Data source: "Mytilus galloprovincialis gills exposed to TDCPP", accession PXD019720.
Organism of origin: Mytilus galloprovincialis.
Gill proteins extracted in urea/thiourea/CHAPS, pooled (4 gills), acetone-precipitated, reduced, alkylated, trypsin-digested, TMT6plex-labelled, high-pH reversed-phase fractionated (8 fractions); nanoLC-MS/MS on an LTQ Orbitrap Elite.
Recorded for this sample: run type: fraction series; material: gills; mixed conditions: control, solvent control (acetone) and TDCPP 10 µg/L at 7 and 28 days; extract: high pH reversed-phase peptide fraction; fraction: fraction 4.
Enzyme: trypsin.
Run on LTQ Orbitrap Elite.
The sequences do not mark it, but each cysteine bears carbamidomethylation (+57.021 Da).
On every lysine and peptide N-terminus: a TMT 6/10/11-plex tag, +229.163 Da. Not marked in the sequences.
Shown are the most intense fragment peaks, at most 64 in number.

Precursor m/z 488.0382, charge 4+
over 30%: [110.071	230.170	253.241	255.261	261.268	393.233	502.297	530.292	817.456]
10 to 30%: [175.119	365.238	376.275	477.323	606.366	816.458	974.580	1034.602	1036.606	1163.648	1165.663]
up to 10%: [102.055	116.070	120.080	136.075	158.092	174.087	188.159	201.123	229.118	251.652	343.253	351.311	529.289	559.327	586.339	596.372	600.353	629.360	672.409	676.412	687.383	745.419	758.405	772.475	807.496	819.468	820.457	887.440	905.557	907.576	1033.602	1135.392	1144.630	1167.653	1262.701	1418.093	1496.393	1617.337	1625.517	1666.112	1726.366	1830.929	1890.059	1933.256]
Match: YHVEEVKETK
How sure: firm
Mods: only the fixed ones
Error: -0.1 ppm
Explained intensity: 46%
Cleavages seen: 8 of 9
Protein: NADH dehydrogenase [ubiquinone] iron-sulfur protein 4, mitochondrial (MGAL_10B053330, A0A8B6BM85)
Taxon: Mytilus galloprovincialis
Ions assigned: imm. E = 102.06, imm. H = 110.07, imm. Y = 136.08, tag ion = 230.17, a1 = 365.24, y1 = 376.28, b1 = 393.23, y2 = 477.32, a2 = 502.30, b2 = 530.29, y6++ = 596.37, y3 = 606.37, b3 = 629.36, b4 = 758.41, b5 = 887.44